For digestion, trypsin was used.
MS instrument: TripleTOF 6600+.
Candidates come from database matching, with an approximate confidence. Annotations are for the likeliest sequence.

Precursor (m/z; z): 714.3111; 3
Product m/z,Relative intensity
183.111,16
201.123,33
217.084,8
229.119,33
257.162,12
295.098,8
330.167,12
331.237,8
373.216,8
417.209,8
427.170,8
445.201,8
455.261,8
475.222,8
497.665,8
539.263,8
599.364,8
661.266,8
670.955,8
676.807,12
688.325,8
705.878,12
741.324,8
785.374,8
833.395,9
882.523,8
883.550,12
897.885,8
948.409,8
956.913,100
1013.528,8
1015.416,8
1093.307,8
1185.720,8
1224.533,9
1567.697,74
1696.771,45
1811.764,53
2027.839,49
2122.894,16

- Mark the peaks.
  a_2 (201.123); internal DT (217.084); b_2 (229.119); b_3 (330.167); y_6++ (417.209); b_6 (661.266); y_10++ (676.807); y_15-NH3++ (948.409); y_15++ (956.913); y_9 (1224.533); y_12 (1567.697); y_14 (1811.764); y_16 (2027.839)

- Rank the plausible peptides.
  {"LDTDESQQFEDERNVC(+57.02)R": "very strong"}

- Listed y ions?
  y6, y9, y10, y12, y14, y15 and y16.

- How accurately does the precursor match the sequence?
  The computed m/z is 714.3115; the error is therefore -0.6 ppm.

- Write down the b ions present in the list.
  b2, b3 and b6.